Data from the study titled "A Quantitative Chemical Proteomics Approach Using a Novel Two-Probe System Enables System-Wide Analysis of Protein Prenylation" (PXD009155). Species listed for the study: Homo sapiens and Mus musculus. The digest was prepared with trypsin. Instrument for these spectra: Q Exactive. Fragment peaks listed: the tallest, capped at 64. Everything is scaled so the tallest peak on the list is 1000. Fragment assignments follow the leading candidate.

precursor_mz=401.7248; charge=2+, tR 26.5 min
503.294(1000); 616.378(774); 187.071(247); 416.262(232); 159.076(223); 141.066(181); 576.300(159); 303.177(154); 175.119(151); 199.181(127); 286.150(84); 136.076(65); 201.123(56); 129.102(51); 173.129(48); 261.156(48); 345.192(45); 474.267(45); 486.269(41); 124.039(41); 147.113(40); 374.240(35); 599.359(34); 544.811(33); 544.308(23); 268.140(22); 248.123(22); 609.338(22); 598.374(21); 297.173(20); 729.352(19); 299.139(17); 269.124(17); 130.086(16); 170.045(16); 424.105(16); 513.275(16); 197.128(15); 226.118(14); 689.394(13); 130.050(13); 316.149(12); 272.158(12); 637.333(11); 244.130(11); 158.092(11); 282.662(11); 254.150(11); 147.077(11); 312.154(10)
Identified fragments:
175.12 → y1+
303.18 → y2+
416.26 → y3+
503.29 → y4+
616.38 → y5+
187.07 → b2+
158.09 → y1-NH3+
286.15 → y2-NH3+
486.27 → y4-NH3+
159.08 → a2+
272.16 → a3+
173.13 → internal LS-CO
201.12 → internal LS
Proposed peptide: GELSIQR - very strong
Precursor mass error: +0.7 ppm | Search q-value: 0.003 | Protein match: Protein Spindly (SPDL1, Q96EA4) | Protein positions: 387-393 | Protein's organism: Homo sapiens | Neutral mass: 801.435 Da | Stretches of unproven order: G1-E2